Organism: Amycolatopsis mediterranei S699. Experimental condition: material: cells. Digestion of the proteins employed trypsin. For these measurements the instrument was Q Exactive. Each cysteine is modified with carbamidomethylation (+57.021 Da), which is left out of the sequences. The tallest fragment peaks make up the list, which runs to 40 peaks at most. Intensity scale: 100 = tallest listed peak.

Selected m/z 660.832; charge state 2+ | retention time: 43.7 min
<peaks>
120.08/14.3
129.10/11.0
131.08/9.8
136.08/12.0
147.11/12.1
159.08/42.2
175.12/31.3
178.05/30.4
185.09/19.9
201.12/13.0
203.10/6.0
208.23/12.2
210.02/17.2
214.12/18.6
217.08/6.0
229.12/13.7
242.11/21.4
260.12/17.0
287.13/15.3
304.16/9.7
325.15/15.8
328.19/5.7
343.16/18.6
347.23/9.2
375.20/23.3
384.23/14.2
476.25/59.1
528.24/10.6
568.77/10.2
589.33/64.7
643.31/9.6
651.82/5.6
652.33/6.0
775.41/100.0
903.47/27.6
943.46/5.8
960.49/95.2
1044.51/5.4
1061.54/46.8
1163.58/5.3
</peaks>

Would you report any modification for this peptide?
None.

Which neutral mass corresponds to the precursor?
1319.649 Da = 2 × (m/z − 1.00728).

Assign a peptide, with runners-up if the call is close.
TGTTGQWLTAER
Estimated confidence: confident, 99%

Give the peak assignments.
m/z 131.08: a2
m/z 159.08: b2
m/z 175.12: y1
m/z 185.09: internal-TT-18
m/z 203.10: internal-TT
m/z 242.11: b3-18
m/z 260.12: b3
m/z 287.13: y2-17
m/z 304.16: y2
m/z 343.16: b4-18
m/z 375.20: y3
m/z 476.25: y4
m/z 528.24: b6-18
m/z 589.33: y5
m/z 651.82: p-18^2
m/z 652.33: p-18^2 M+1
m/z 775.41: y6
m/z 903.47: y7
m/z 943.46: y8-17
m/z 960.49: y8
m/z 1044.51: y9-17
m/z 1061.54: y9

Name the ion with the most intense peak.
At m/z 775.41: y6, corresponding to the last 6 residues (WLTAER), charge 1+.

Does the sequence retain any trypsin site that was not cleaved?
Missed cleavages: none.